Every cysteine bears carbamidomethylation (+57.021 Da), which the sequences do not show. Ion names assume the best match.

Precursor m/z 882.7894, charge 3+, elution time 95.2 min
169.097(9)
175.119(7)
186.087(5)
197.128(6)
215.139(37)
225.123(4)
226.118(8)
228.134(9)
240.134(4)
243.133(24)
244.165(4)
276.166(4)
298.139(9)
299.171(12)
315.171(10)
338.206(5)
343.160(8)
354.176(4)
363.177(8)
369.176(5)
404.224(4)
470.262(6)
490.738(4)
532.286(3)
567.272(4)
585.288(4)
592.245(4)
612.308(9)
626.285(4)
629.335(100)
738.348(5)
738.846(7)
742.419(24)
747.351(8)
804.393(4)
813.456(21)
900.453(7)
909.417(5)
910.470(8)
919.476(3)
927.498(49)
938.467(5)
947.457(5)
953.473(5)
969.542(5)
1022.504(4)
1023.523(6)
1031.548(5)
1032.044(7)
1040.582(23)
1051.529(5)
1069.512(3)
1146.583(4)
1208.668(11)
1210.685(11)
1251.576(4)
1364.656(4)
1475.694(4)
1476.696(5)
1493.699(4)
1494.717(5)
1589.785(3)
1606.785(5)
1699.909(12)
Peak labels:
- 175.119: y1+
- 276.166: y2+
- 404.224: y3+
- 532.286: y4+
- 629.335: y5+
- 315.171: y5++
- 742.419: y6+
- 813.456: y7+
- 927.498: y8+
- 1040.582: y9+
- 1210.685: y11+
- 1699.909: y15+
- 1031.548: y18++
- 243.133: b2+
- 470.262: b4+
- 585.288: b5+
- 947.457: b8+
- 1493.699: b13+
- 747.351: b13++
- 1606.785: b14+
- 612.308: y5-NH3+
- 910.470: y8-NH3+
- 225.123: b2-H2O+
- 338.206: b3-H2O+
- 567.272: b5-H2O+
- 1475.694: b13-H2O+
- 738.348: b13-H2O++
- 738.846: b13-NH3++
- 215.139: a2+
- 186.087: QG internal
- 226.118: PQ internal
- 228.134: IN internal
- 299.171: QGL internal
- 343.160: IND internal
- 354.176: PQQ internal
- 363.177: PQH internal
- 1032.044: y18++ isotope
- 1476.696: b13-H2O+ isotope
First choice: EIINDPQHPYTQGLINALPQQTR [confident]
Monoisotopic mass: 2645.3562 Da | Mass error: -3.7 ppm | Matched intensity: 78% | Backbone bonds with an ion: 15 of 22 | Protein: Oligopeptide/dipeptide ABC transporter, ATP-binding protein (SPO3777, Q5LLY8) | Position in protein: 252-274 | Measured neutral mass: 2645.346 Da | Order not shown by the fragments: E1-I2, I3-N4, P6-H8, P9-Q12

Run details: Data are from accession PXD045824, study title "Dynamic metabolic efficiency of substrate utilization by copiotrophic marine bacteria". The study's record names Alteromonas macleodii and Ruegeria pomeroyi DSS-3. Sample conditions: strain: DSS-3; material: cells; medium: acetate. The proteins were cleaved with trypsin. Run on Orbitrap Fusion.